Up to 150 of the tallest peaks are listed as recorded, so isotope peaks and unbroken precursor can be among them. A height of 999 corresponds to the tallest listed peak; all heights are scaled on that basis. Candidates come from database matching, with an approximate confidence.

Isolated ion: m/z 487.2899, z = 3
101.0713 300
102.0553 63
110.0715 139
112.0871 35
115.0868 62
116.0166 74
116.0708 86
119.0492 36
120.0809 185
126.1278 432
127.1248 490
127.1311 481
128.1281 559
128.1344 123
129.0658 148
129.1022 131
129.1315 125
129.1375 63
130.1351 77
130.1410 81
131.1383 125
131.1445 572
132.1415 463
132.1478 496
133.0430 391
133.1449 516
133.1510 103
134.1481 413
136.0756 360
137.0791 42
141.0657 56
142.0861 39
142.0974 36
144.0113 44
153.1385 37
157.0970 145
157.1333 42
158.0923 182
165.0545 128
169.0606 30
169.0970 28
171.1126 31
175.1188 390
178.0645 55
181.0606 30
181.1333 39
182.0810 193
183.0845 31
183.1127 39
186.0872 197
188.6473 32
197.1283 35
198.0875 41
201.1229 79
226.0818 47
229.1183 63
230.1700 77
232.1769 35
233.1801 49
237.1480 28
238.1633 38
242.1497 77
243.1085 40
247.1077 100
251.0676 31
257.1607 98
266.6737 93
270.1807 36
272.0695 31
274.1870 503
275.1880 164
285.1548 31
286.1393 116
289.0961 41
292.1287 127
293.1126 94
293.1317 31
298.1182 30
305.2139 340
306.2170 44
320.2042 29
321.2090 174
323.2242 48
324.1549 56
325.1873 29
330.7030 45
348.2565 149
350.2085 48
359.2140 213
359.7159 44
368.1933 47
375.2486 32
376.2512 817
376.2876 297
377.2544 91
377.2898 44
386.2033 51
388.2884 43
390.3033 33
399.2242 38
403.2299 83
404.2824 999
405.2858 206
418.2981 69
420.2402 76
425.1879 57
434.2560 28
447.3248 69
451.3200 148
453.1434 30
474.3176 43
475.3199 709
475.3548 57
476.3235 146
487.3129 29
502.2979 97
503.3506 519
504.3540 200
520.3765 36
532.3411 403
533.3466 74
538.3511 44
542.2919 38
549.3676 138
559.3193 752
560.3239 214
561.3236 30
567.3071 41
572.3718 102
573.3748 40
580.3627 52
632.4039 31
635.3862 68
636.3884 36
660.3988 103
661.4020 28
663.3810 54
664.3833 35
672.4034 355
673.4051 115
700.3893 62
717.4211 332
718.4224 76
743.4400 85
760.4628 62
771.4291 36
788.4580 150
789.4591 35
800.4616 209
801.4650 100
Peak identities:
175.1188,y1
274.1870,y2
403.2299,y3
502.2979,y4
559.3193,y5
672.4034,y6
743.4400,y7
800.4616,y8
376.2512,b1
475.3199,b2
532.3411,b3
660.3988,b4
717.4211,b5
788.4580,b6
158.0923,y1-NH3
257.1607,y2-NH3
386.2033,y3-NH3
542.2919,y5-NH3
700.3893,b5-NH3
771.4291,b6-NH3
348.2565,a1
447.3248,a2
632.4039,a4
760.4628,a6
129.0658,internal GA
129.1022,internal VG-CO
157.0970,internal VG
171.1126,internal LG
186.0872,internal GQ
201.1229,internal VE-CO
229.1183,internal VE
242.1497,internal GAL
243.1085,internal GQG
270.1807,internal LGV
285.1548,internal VGQ
286.1393,internal GVE
399.2242,internal LGVE
101.0713,Imm-Q
102.0553,Imm-E
112.0871,Imm-R-NH3
305.2139,whole tag
126.1278,reporter ion
127.1248,reporter ion
127.1311,reporter ion
128.1281,reporter ion
128.1344,reporter ion
129.1315,reporter ion
129.1375,reporter ion
130.1351,reporter ion
130.1410,reporter ion
131.1383,reporter ion
131.1445,reporter ion
132.1415,reporter ion
132.1478,reporter ion
133.1449,reporter ion
133.1510,reporter ion
134.1481,reporter ion
275.1880,y2 iso1
306.2170,whole tag iso1
377.2544,b1 iso1
476.3235,b2 iso1
533.3466,b3 iso1
560.3239,y5 iso1
561.3236,y5 iso2
661.4020,b4 iso1
673.4051,y6 iso1
718.4224,b5 iso1
789.4591,b6 iso1
801.4650,y8 iso1
Match: [TMTpro]-AVGQGALGVEVR
Probability correct: 99%
Alternative assignments: none
Mods: a TMTpro tag on the N-terminus; Molecular formula: C57[13C]7H111N17[15N]2O19; Mass error: -0.0 ppm; Share of listed intensity explained: 65%; Bond coverage: 11 of 11; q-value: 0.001; Protein's organism: Homo sapiens; Peptide ends: one end was not made by the enzyme; Residues whose order the peaks leave open: none

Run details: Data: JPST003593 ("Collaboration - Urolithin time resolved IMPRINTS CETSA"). Sampled organism(s): Homo sapiens. Sample details: strain: HEK293; material: cells; fraction: 8. Proteolytic enzyme: trypsin. Instrument and fragmentation method: Q Exactive, HCD.